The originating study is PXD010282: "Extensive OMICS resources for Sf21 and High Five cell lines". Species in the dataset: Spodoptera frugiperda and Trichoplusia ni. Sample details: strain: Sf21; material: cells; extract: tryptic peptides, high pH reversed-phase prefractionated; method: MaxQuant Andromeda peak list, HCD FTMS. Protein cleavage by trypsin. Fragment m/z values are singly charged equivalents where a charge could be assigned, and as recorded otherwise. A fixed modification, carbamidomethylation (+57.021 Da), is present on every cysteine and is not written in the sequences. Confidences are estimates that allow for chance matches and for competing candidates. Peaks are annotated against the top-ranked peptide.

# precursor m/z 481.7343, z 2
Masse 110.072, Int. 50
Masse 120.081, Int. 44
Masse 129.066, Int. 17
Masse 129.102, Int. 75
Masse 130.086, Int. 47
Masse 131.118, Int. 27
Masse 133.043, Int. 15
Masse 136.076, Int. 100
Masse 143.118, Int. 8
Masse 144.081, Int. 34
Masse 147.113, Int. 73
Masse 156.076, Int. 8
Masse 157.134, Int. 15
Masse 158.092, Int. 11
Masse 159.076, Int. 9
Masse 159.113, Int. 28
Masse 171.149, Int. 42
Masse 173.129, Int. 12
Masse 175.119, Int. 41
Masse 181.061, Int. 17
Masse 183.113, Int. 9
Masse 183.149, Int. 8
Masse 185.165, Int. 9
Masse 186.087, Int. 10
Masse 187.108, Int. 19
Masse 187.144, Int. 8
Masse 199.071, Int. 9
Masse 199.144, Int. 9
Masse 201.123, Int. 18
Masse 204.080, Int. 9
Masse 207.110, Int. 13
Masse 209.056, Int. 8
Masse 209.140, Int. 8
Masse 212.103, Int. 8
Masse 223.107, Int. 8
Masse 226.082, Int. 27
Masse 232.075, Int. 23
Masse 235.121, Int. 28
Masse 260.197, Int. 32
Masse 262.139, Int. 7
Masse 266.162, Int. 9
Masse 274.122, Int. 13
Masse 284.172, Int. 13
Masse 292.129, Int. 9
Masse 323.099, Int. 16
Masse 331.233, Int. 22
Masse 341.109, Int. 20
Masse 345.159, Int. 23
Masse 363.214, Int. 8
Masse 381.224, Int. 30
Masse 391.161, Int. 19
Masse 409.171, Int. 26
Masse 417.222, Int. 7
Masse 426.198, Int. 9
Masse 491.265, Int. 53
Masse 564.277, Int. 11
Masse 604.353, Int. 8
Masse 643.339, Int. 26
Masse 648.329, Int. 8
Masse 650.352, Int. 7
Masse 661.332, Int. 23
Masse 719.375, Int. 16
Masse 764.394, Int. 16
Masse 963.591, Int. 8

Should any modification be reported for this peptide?
Nope.

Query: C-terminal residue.
That is lysine (K).

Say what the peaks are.
147.113: y1, 260.197: y2, 331.233: y3, 491.265: y4, 604.353: y5, 719.375: y6, 129.102: y1-H2O, 130.086: y1-NH3, 226.082: b2-H2O, 341.109: b3-H2O, 345.159: int. ICA, 133.043: imm(C(cam))

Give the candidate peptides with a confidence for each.
ENDICALK (very high)